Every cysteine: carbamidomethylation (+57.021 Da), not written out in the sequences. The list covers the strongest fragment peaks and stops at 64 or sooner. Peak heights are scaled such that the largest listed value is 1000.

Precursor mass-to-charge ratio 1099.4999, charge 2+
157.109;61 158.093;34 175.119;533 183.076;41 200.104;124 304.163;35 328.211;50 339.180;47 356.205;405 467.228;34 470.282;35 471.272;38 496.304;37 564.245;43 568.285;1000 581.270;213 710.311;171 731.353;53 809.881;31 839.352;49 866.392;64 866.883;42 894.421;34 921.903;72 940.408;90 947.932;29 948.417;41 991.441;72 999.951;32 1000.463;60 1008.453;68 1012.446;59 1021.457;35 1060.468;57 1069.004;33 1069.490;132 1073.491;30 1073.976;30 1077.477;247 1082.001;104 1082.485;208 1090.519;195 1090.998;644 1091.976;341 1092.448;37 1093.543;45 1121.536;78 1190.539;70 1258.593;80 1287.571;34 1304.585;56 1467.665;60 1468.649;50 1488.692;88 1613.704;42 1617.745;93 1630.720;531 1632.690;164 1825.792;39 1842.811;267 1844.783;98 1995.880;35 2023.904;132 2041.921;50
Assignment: AQRPDYYNLHTEENYER
ID confidence: 99%
Elemental formula: C95H136N28O33 | Specificity: one end was not made by the enzyme | Order not shown by the fragments: A1-Q2, P4-D5
Matched peaks:
| m/z | ion |
|---|---|
| 157.109 | y1-H2O |
| 158.093 | y1-NH3 |
| 175.119 | y1 |
| 183.076 | b2-NH3 |
| 200.104 | b2 |
| 304.163 | y2 |
| 328.211 | a3 |
| 339.180 | b3-NH3 |
| 356.205 | b3 |
| 467.228 | y3 |
| 564.245 | y4-NH3 |
| 568.285 | b5 |
| 581.270 | y4 |
| 710.311 | y5 |
| 731.353 | b6 |
| 839.352 | y6 |
| 866.392 | b14²⁺ |
| 894.421 | b7 |
| 921.903 | y14²⁺ |
| 940.408 | y7 |
| 947.932 | b15²⁺ |
| 991.441 | b8-NH3 |
| 999.951 | y15²⁺ |
| 1008.453 | b8 |
| 1012.446 | b16²⁺ |
| 1077.477 | y8 |
| 1090.998 | prec-NH3²⁺ |
| 1093.543 | a9 |
| 1121.536 | b9 |
| 1190.539 | y9 |
| 1258.593 | b10 |
| 1287.571 | y10-NH3 |
| 1304.585 | y10 |
| 1467.665 | y11 |
| 1488.692 | b12 |
| 1613.704 | y12-NH3 |
| 1617.745 | b13 |
| 1630.720 | y12 |
| 1825.792 | y14-NH3 |
| 1842.811 | y14 |
| 1995.880 | a16 |
| 2023.904 | b16 |

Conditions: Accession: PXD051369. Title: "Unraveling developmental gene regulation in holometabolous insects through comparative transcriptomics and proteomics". The sample was taken from Bombyx mori. Sample conditions: material: whole animal; time: pupa, day 3 post-pupation; stage: pupa. The peptides result from digestion with trypsin. Spectra were recorded on Orbitrap Exploris 480 using HCD fragmentation.